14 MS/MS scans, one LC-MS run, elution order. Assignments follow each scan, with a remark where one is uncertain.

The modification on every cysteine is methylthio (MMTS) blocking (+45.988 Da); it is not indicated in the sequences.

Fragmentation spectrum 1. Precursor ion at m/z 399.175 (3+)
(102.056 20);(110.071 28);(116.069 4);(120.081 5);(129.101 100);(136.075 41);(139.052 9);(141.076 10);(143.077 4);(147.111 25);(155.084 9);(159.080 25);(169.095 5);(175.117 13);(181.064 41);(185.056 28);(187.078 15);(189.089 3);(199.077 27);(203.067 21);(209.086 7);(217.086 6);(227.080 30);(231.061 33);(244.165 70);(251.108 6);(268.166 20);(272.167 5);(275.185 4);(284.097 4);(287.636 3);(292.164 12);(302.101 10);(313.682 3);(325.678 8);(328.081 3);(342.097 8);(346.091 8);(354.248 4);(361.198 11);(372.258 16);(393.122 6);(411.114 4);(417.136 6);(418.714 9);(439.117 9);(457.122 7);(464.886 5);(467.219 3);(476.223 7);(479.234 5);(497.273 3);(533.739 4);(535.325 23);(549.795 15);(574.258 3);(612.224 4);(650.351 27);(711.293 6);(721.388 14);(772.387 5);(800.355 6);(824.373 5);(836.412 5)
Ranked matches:
- EDDDADYKPK | confident
Fragment matches: a(1) (102.06), y(1)-H2O (129.10), immonium Y (136.08), y(1) (147.11), y(2) (244.17), y(4)++ (268.17), int(DDA) (302.10), y(5)++ (325.68), b(3)-H2O (342.10), y(3)-H2O (354.25), y(6)++ (361.20), y(3) (372.26), y(7)++ (418.71), b(4)-H2O (457.12), y(8)-H2O++ (467.22), y(8)++ (476.22), y(9)++ (533.74), y(4) (535.33), y(5) (650.35), y(6) (721.39), y(7) (836.41)

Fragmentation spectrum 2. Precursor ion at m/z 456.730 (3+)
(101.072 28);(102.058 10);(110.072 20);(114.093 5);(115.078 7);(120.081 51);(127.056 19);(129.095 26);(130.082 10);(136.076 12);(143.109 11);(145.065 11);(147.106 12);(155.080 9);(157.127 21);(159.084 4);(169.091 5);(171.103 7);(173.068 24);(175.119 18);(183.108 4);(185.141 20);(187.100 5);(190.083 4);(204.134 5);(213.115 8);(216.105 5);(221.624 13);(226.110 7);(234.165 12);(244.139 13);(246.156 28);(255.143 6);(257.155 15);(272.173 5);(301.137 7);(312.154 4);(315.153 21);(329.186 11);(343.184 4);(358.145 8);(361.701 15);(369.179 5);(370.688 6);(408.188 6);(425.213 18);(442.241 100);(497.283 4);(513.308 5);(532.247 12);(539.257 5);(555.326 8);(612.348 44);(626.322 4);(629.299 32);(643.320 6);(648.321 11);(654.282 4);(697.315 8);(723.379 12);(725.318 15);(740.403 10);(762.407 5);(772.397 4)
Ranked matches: unknown

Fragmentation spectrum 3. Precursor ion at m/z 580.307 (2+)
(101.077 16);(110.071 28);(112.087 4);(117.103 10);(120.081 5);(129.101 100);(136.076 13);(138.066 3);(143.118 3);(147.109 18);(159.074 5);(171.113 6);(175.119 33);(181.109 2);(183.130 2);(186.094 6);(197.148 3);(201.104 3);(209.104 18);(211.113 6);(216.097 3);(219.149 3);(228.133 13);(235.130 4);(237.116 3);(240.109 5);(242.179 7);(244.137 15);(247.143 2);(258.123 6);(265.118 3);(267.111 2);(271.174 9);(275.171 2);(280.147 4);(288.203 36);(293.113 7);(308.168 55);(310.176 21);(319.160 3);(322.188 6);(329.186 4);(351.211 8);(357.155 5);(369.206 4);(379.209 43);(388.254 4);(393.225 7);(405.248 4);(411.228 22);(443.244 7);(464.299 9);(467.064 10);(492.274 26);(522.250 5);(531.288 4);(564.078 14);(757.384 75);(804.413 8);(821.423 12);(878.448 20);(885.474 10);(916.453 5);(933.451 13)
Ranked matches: unknown

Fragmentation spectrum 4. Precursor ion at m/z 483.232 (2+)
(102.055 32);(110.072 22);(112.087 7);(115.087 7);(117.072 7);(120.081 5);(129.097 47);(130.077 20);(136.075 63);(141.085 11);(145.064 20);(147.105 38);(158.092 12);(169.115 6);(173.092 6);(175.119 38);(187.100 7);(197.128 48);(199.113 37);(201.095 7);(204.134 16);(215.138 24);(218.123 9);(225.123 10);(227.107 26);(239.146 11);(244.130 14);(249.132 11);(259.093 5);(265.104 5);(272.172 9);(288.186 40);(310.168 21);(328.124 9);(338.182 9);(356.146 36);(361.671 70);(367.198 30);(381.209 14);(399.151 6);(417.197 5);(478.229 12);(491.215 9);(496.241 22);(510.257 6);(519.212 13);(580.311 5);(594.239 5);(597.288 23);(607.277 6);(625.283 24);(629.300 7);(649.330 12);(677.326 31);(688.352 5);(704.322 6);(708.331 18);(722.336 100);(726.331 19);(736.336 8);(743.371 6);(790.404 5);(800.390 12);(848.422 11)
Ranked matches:
- SGVPEEYGK | probable
Fragment matches: immonium E (102.06), immonium Y (136.08), y(2) (204.13), b(3) (244.13), int(PEE) (356.15), y(6)++ (361.67), y(3) (367.20), y(4)-H2O (478.23), y(4) (496.24), int(PEEY) (519.21), y(5)-H2O (607.28), y(5) (625.28), y(6)-H2O (704.32), y(6) (722.34)

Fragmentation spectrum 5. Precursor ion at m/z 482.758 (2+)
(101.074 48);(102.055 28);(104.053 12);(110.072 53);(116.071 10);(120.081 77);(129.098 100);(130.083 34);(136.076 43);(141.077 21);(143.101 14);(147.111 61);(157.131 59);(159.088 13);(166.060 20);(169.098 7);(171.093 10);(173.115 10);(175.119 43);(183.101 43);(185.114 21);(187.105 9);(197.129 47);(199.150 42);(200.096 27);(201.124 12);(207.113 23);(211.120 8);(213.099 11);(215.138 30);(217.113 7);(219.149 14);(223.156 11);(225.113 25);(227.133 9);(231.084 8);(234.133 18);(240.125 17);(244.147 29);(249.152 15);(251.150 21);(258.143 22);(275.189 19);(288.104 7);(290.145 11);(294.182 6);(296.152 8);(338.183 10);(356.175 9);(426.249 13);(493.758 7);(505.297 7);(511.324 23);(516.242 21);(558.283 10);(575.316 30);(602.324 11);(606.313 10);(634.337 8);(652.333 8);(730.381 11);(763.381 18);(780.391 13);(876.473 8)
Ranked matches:
- ALQYDQVK | possible
Fragment matches: immonium Y (136.08), y(1) (147.11), a(2) (157.13), y(5) (652.33), y(6) (780.39)

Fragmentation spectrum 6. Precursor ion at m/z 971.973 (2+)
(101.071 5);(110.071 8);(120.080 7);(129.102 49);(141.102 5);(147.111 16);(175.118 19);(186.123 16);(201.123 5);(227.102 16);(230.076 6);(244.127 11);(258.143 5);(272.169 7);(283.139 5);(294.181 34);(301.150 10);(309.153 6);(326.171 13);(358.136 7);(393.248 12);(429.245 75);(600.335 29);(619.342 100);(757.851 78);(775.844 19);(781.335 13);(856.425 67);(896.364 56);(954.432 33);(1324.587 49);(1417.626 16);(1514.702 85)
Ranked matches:
- KDGKPPNVEEDDPEVFK | confident
Fragment matches: immonium F (120.08), y(1)-H2O (129.10), y(1) (147.11), int(GK) (186.12), b(2)-NH3 (227.10), b(2) (244.13), b(3)-H2O (283.14), y(2) (294.18), b(3) (301.15), int(PPN) (309.15), int(PEV) (326.17), y(3) (393.25), b(4) (429.25), y(5) (619.34), y(13)++ (757.85), b(14)++ (775.84), b(12) (1324.59), y(12) (1417.63), y(13) (1514.70)

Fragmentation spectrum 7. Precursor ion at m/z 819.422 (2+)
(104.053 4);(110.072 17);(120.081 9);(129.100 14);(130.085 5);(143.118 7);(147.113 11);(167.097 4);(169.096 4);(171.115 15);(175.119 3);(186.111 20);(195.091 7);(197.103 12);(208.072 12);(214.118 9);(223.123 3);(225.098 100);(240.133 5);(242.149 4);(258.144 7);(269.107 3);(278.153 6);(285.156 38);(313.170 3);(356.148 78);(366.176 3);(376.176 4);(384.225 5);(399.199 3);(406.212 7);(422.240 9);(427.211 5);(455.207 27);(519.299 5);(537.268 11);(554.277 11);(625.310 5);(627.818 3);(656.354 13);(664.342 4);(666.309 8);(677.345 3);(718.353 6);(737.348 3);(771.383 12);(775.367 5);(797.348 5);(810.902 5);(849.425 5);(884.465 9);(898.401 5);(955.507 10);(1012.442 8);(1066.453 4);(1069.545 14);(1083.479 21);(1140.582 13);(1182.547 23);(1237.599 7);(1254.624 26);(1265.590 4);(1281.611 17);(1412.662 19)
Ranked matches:
- VANVNANAIDHIQMK | confident
Fragment matches: immonium M (104.05), immonium H (110.07), y(1)-NH3 (130.09), a(2) (143.12), y(1) (147.11), b(2) (171.12), y(2) (278.15), b(3) (285.16), int(IDH) (366.18), b(4) (384.23), int(ANVN) (399.20), y(3) (406.21), y(4) (519.30), y(11)++ (627.82), y(5) (656.35), y(12)++ (677.35), y(6) (771.38), y(7) (884.47), y(8) (955.51), y(9) (1069.55), y(10) (1140.58), y(11)-NH3 (1237.60), y(11) (1254.62)
Probable co-eluting peptide: SHMVVANTMEDFQK, charge 2, m/z 818.88; its peaks: b(2) (225.10), y(3) (422.24), b(4) (455.21), y(4) (537.27), b(5) (554.28), b(6) (625.31), y(5) (666.31), y(6) (797.35), y(7) (898.40), y(8) (1012.44), y(9) (1083.48), y(10) (1182.55), y(11) (1281.61), y(12) (1412.66)

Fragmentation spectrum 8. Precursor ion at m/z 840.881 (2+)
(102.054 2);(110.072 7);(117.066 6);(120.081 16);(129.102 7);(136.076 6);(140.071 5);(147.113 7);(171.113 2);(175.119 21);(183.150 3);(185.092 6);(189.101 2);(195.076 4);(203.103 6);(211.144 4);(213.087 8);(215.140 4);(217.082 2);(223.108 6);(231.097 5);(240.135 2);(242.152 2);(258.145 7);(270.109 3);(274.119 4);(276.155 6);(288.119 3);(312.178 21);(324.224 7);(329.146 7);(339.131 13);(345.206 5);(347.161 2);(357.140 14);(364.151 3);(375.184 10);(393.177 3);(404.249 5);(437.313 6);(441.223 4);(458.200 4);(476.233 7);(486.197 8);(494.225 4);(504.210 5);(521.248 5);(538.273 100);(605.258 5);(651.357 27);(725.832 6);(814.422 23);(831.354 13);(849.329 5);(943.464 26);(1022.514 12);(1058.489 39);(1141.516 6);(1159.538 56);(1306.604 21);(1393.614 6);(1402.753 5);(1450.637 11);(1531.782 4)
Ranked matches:
- ETGSFTDEYLPEHR | confident
Fragment matches: a(1) (102.05), immonium H (110.07), immonium F (120.08), immonium Y (136.08), y(1) (175.12), int(LP-CO) (183.15), a(2) (203.10), int(LP) (211.14), b(2)-H2O (213.09), int(TD) (217.08), b(2) (231.10), b(3)-H2O (270.11), b(3) (288.12), y(2) (312.18), b(4)-H2O (357.14), int(FTD) (364.15), int(TGSF) (393.18), y(3) (441.22), b(5)-H2O (504.21), y(4)-NH3 (521.25), y(4) (538.27), b(6)-H2O (605.26), y(5) (651.36), y(12)++ (725.83), y(6) (814.42), b(8)-H2O (849.33), y(7) (943.46), y(8) (1058.49), y(9) (1159.54), y(10) (1306.60)

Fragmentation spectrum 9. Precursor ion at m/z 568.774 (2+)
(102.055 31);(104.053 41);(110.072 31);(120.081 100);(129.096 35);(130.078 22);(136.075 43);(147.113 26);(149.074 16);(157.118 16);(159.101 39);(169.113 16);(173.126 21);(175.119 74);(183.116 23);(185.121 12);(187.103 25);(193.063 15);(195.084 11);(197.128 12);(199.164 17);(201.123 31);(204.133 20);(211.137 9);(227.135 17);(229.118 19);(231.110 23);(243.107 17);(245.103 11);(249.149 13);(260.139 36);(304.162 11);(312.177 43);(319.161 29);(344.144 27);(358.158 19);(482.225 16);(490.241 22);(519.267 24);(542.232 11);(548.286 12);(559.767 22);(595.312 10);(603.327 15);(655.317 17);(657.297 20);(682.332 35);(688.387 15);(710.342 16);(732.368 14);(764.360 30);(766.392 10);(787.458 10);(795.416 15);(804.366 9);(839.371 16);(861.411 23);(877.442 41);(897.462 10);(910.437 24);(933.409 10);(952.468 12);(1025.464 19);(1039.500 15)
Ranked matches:
- QFEEIWER | probable
Fragment matches: immonium E (102.06), immonium F (120.08), y(1) (175.12), y(2) (304.16), y(3) (490.24), precursor-H2O++ (559.77), y(4) (603.33), y(5) (732.37), y(6) (861.41)

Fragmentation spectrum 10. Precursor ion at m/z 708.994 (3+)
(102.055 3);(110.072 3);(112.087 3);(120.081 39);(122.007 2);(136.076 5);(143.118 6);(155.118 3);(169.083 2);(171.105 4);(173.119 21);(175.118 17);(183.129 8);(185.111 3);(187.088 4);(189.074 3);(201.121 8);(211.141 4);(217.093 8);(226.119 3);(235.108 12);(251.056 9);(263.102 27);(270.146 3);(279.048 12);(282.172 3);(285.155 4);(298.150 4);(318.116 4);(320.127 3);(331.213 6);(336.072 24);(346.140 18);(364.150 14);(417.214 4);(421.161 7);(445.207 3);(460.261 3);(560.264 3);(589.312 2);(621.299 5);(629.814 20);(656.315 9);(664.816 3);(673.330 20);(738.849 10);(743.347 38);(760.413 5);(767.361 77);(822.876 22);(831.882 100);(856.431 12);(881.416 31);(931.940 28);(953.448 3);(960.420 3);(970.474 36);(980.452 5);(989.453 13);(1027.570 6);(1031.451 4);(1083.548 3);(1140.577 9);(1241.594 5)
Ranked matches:
- FDTVEGMSPLAQMEEERR | confident
Fragment matches: immonium E (102.06), immonium R-NH3 (112.09), immonium F (120.08), y(1) (175.12), a(2) (235.11), b(2) (263.10), b(3)-H2O (346.14), b(3) (364.15), b(4)-H2O (445.21), y(3) (460.26), y(10)-NH3++ (621.30), y(10)++ (629.81), y(11)-NH3++ (664.82), y(11)++ (673.33), y(12)++ (738.85), y(13)++ (767.36), y(14)-H2O++ (822.88), y(14)++ (831.88), y(15)++ (881.42), y(16)++ (931.94), y(7)-NH3 (960.42), y(17)-H2O++ (980.45), y(17)++ (989.45), y(8)-NH3 (1031.45), y(10)-NH3 (1241.59)

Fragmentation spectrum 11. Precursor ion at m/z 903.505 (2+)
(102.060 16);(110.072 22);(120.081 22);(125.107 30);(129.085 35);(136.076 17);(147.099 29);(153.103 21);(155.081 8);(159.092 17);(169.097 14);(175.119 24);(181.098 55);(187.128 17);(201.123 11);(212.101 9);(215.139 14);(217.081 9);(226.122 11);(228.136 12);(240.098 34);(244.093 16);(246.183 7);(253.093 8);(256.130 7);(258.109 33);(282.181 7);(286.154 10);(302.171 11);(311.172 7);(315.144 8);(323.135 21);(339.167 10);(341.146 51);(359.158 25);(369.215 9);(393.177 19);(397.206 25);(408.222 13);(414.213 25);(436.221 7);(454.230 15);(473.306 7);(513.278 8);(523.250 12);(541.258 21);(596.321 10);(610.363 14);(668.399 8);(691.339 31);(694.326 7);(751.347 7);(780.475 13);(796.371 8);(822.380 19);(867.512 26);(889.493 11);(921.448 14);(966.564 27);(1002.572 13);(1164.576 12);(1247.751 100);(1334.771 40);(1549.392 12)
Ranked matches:
- EQTLSPAIVSGLHNIVK | probable
Fragment matches: immonium H (110.07), b(2)-H2O (240.10), y(2) (246.18), int(SPA) (256.13), b(2) (258.11), int(PAI) (282.18), int(TLS) (302.17), b(3)-H2O (341.15), b(3) (359.16), int(LSPA) (369.22), b(4)-H2O (454.23), y(4) (473.31), b(5)-H2O (541.26), y(5) (610.36), y(7) (780.48), y(8) (867.51), y(9) (966.56), y(12) (1247.75), y(13) (1334.77)

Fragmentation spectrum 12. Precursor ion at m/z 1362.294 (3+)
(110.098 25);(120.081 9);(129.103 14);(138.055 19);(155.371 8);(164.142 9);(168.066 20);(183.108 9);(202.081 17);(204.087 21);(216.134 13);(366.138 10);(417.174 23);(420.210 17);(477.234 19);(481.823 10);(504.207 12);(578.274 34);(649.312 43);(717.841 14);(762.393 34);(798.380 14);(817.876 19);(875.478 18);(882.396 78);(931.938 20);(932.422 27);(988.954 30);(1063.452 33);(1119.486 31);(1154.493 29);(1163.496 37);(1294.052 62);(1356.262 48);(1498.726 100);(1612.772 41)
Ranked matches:
- SNNTSKPSHSVDAHTAEVNCLSFNPYSEFILATGSADK | probable
Fragment matches: immonium F (120.08), y(1)-H2O (129.10), b(2) (202.08), int(SK) (216.13), b(4) (417.17), y(4) (420.21), y(5) (477.23), b(5) (504.21), y(6) (578.27), y(7) (649.31), y(8) (762.39), b(8)-H2O (798.38), b(16)++ (817.88), y(9) (875.48), b(17)++ (882.40), b(18)++ (931.94), b(19)++ (988.95), b(20)++ (1063.45), b(22)-H2O++ (1154.49), b(22)++ (1163.50), b(24)++ (1294.05), precursor-H2O+++ (1356.26), y(14) (1498.73), y(15) (1612.77)

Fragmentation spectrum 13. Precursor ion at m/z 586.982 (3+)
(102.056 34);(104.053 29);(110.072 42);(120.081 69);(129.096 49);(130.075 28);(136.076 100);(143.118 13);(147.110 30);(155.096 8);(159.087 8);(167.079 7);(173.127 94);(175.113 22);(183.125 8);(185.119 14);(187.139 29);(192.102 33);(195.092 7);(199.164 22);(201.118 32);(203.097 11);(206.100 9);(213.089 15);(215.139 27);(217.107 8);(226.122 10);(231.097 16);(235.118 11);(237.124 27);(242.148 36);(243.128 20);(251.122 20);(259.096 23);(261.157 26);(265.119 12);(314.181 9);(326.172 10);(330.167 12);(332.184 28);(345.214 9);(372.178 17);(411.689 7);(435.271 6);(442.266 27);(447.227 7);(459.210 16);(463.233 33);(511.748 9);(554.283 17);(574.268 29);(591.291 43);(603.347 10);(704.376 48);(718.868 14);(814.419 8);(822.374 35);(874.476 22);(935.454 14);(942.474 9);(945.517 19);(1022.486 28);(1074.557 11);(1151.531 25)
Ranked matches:
- TVEELLEAGLIQMANK | confident
Fragment matches: immonium E (102.06), immonium M (104.05), y(1) (147.11), a(2) (173.13), int(AGL) (242.15), y(2) (261.16), y(3)-H2O (314.18), b(3) (330.17), int(EEL) (372.18), b(4) (459.21), y(4) (463.23), b(5)-H2O (554.28), y(5)-NH3 (574.27), y(5) (591.29), y(6) (704.38), b(7) (814.42), y(8) (874.48), b(9) (942.47), y(9) (945.52), y(10) (1074.56)

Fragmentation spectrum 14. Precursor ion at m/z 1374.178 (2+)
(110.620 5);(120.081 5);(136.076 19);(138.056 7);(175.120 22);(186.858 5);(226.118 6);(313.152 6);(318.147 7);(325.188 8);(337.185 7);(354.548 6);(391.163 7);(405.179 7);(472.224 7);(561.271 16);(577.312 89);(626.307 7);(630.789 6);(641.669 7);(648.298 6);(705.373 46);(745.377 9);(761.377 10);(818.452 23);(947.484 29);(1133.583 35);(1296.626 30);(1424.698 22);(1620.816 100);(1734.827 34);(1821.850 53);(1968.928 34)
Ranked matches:
- ATYSGVSLFSNPVQYWEIQPSAFR | probable
Fragment matches: immonium F (120.08), immonium Y (136.08), y(1) (175.12), int(QP) (226.12), int(QPS) (313.15), b(3)-H2O (318.15), int(PVQ) (325.19), b(4)-H2O (405.18), b(6)-H2O (561.27), y(5) (577.31), b(7)-H2O (648.30), y(6) (705.37), b(8)-H2O (761.38), y(7) (818.45), y(8) (947.48), y(9) (1133.58), y(10) (1296.63), y(11) (1424.70), y(13) (1620.82), y(14) (1734.83), y(16) (1968.93)

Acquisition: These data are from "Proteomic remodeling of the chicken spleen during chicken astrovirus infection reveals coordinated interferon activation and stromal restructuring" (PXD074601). Sampled organism(s): Gallus gallus. Conditions of this sample: strain: specific-pathogen-free White Leghorn; material: spleen; time: 4 days post-infection. Digested with trypsin. For these measurements the instrument was Q Exactive.